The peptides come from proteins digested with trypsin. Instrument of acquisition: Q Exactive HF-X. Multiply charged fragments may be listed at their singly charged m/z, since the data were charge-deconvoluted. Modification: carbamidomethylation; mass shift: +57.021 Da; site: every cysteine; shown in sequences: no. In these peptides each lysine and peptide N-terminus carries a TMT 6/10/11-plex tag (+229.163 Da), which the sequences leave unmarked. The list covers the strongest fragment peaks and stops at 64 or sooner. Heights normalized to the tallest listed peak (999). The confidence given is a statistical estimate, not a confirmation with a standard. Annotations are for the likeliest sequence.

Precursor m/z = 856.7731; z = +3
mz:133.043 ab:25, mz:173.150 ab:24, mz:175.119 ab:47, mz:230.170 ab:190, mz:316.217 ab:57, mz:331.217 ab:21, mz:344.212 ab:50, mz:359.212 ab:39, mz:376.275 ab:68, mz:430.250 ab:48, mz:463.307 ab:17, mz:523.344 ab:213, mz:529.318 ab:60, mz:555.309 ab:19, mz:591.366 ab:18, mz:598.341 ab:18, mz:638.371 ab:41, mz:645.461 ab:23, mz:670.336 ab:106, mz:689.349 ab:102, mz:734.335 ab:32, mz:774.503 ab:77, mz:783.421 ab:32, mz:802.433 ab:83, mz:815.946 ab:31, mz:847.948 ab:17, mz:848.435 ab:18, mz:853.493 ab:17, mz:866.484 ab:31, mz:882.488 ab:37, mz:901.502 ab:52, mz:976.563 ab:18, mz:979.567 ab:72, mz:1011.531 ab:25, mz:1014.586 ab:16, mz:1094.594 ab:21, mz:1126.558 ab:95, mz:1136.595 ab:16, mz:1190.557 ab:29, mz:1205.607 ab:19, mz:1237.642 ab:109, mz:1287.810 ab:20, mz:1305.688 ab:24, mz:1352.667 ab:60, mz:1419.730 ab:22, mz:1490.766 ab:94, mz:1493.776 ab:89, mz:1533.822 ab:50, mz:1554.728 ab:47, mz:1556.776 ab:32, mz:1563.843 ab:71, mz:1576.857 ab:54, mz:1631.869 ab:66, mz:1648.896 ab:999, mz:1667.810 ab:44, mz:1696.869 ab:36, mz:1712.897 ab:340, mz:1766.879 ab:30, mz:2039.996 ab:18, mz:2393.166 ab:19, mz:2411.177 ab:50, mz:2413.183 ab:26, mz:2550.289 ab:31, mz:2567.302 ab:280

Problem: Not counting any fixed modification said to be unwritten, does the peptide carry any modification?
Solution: Negative.

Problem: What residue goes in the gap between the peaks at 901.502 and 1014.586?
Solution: The spacing comes out at 113.084. That corresponds to leucine or isoleucine (L/I), residue mass 113.084.

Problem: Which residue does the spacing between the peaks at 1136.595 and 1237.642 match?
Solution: Measured gap 101.047 versus residue mass 101.048: a match to threonine (T).

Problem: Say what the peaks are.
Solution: {"175.119": "y1 +R", "645.461": "y3 +KI", "774.503": "y4 +E", "976.563": "y6 +SD", "1136.595": "y7 +C", "1237.642": "y8 +T", "1352.667": "y9 +D", "1554.728": "y11 +SD", "1667.810": "y12 +L", "1766.879": "y13 +V", "2039.996": "y15 +CI", "359.212": "b1 +E", "430.250": "b2 +A", "529.318": "b3 +V", "689.349": "b4 +C", "802.433": "b5 +I", "901.502": "b6 +V", "1014.586": "b7 +L", "331.217": "a1", "133.043": "imm C(cam)", "230.170": "cleaved tag"}

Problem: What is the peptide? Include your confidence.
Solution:
1) EAVCIVLSDDTCSDEKIR (prob. 0.99)

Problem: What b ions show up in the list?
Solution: b1, b2, b3, b4, b5, b6 and b7.

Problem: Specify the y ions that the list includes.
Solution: y1, y3, y4, y6, y7, y8, y9, y11, y12, y13 and y15.

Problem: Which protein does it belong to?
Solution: Transitional endoplasmic reticulum ATPase (VCP, P55072), residues 66 to 83.

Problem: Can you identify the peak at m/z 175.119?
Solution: At m/z 175.119: y1, corresponding to the last residue (R), charge 1+.